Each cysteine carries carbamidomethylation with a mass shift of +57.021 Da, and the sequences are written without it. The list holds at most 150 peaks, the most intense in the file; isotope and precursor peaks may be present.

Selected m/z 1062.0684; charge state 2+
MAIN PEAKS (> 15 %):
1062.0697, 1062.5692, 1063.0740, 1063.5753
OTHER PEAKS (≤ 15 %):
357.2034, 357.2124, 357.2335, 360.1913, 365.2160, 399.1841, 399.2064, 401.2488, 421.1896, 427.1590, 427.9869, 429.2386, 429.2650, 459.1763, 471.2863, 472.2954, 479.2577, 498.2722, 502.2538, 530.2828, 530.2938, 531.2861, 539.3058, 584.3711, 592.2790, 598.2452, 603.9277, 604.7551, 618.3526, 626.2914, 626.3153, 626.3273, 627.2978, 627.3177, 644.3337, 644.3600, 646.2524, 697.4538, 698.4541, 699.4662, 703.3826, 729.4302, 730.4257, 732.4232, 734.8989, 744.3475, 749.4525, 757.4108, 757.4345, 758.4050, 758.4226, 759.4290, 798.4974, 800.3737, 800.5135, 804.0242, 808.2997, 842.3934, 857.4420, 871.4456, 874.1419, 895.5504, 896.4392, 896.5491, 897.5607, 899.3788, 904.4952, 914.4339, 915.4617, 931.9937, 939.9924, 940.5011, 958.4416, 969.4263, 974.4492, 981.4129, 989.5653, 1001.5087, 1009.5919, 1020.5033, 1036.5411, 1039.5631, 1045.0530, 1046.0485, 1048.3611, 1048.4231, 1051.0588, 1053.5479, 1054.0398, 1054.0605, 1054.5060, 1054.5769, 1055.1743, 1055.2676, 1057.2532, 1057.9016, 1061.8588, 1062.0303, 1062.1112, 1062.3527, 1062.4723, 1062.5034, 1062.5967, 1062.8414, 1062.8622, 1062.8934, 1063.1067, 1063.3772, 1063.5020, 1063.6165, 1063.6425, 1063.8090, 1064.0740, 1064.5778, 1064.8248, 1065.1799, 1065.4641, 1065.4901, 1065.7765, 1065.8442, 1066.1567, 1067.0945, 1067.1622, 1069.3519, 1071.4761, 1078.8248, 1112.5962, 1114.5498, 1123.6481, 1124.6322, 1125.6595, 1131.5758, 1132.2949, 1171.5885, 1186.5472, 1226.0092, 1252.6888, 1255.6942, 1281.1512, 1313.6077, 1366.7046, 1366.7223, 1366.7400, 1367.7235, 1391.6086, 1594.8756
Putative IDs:
* FPALTNINENNPTLLNPIK | secure
Modified residues: none; Matched intensity: 22%; Neutral mass: 2122.122 Da
Fragment ions: 401.25 a4 | 429.24 b4 | 471.29 y4 | 530.29 b5 | 584.37 y5 | 626.33 b6-H2O | 627.30 b6-NH3 | 644.33 b6 | 697.45 y6 | 698.45 y6 isotope | 757.43 b7 | 798.50 y7 | 871.45 b8 | 895.55 y8 | 896.55 y8 isotope | 904.50 y16 2+ | 1009.59 y9 | 1053.55 precursor-NH3 2+ | 1062.07 precursor 2+ | 1114.55 b10 | 1123.65 y10 | 1252.69 y11 | 1366.74 y12

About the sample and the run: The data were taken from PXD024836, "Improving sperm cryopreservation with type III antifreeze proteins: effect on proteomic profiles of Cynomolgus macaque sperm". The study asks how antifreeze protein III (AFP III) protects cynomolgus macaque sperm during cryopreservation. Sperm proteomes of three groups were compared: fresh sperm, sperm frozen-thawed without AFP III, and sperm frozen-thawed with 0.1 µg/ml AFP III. Sample conditions: organism: Macaca fascicularis; material: sperm. Protein cleavage by trypsin. The spectra were recorded on timsTOF Pro.